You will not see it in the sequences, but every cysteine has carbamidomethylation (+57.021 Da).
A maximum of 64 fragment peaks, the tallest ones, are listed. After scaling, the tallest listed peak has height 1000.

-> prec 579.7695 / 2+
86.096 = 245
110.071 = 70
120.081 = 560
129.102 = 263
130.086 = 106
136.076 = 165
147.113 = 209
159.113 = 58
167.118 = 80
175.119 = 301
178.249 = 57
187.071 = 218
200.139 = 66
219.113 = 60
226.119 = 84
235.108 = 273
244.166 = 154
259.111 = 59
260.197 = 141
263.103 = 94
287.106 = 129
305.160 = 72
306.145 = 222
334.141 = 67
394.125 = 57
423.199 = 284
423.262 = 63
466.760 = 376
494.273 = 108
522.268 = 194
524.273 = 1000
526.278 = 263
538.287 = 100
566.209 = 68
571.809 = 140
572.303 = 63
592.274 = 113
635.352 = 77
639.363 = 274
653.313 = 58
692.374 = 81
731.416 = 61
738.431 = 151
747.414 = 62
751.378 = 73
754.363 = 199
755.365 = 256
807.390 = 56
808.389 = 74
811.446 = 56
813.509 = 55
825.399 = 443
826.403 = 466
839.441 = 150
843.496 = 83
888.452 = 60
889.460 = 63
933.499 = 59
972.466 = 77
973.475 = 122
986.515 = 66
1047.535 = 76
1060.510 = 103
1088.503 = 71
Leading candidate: ADFATDDYLK
Estimated confidence: 99%
PTMs: none; Formula: C52H75N11O19; Calculated monoisotopic mass: 1157.5241 Da; Error: +0.3 ppm; Cleavages seen: 8 of 9; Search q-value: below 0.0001; Neutral mass: 1157.524 Da
Explained peaks:
86.096 = 245 <imm L/I>
110.071 = 70 <none>
120.081 = 560 <imm F>
129.102 = 263 <y1-H2O>
130.086 = 106 <y1-NH3>
136.076 = 165 <imm Y>
147.113 = 209 <y1>
159.113 = 58 <none>
167.118 = 80 <none>
175.119 = 301 <none>
178.249 = 57 <none>
187.071 = 218 <b2>
200.139 = 66 <none>
219.113 = 60 <none>
226.119 = 84 <none>
235.108 = 273 <none>
244.166 = 154 <none>
259.111 = 59 <none>
260.197 = 141 <y2>
263.103 = 94 <none>
287.106 = 129 <none>
305.160 = 72 <none>
306.145 = 222 <a3>
334.141 = 67 <b3>
394.125 = 57 <int DDY>
423.199 = 284 <none>
423.262 = 63 <y3>
466.760 = 376 <none>
494.273 = 108 <none>
522.268 = 194 <none>
524.273 = 1000 <none>
526.278 = 263 <none>
538.287 = 100 <y4>
566.209 = 68 <none>
571.809 = 140 <none>
572.303 = 63 <none>
592.274 = 113 <none>
635.352 = 77 <none>
639.363 = 274 <none>
653.313 = 58 <y5>
692.374 = 81 <none>
731.416 = 61 <none>
738.431 = 151 <none>
747.414 = 62 <none>
751.378 = 73 <none>
754.363 = 199 <y6>
755.365 = 256 <none>
807.390 = 56 <y7-H2O>
808.389 = 74 <none>
811.446 = 56 <none>
813.509 = 55 <none>
825.399 = 443 <y7>
826.403 = 466 <y7 M+1>
839.441 = 150 <none>
843.496 = 83 <none>
888.452 = 60 <none>
889.460 = 63 <none>
933.499 = 59 <none>
972.466 = 77 <y8>
973.475 = 122 <none>
986.515 = 66 <none>
1047.535 = 76 <none>
1060.510 = 103 <none>
1088.503 = 71 <none>

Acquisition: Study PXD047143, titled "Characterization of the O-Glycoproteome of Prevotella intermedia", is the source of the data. Material from Prevotella intermedia ATCC 25611 = DSM 20706 was analysed. The sample: strain: ATCC 25611. Enzyme used for proteolysis: trypsin. Instrument = Orbitrap Fusion Lumos.